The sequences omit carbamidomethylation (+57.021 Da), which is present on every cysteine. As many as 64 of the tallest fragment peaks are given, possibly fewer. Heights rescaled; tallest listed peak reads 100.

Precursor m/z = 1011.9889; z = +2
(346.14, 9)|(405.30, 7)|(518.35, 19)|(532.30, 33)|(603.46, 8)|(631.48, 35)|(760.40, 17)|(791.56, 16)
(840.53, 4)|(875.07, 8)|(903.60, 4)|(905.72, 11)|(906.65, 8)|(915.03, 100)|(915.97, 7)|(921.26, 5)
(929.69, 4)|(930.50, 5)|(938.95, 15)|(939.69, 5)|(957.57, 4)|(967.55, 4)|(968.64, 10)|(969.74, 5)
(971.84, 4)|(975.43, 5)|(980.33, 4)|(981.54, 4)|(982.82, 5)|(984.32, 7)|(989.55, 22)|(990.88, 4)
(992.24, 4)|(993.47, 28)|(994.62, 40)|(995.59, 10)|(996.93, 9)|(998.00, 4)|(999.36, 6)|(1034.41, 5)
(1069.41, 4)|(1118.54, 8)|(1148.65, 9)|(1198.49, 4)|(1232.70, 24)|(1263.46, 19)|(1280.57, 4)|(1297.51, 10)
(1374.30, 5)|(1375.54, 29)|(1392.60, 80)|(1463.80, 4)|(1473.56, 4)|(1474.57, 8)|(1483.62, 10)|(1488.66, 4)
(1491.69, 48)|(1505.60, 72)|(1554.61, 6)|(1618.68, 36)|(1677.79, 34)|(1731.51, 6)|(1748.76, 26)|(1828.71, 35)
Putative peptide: GHPIIICNENDEVWAQK
Assignment confidence: 0.99
Other possibilities: none found
Mods: only the fixed ones
Mass error: +0.2 ppm
Intensity explained: 75%
Peaks accounted for:
915.03 → y15^2+
1392.60 → y11
1505.60 → y12
1491.69 → b13
1618.68 → y13
1828.71 → y15
631.48 → b6 or y5
1677.79 → b14
532.30 → y4
1375.54 → b12-NH3 or y11-NH3
1748.76 → b15
1232.70 → y10
989.55 → y8
1263.46 → b11
518.35 → b5
760.40 → y6
791.56 → b7
938.95 → b16^2+
905.72 → b8
346.14 → y3
1148.65 → b10
603.46 → a6
1118.54 → y9
906.65 → b8 13C
1474.57 → b13-NH3
405.30 → b4
1034.41 → b9
1463.80 → a13
1473.56 → b13-H2O
1488.66 → y12-NH3

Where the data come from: The analysed material came from Saccharomyces cerevisiae. Recorded for this sample: material: daughter cells; treatment: alpha-factor synchronization; time: one cell cycle after G1 release; fraction: fraction 6. The digesting enzyme was trypsin. The peptides were measured on LTQ Orbitrap. The fragment scans are low resolution (about ±0.5 m/z).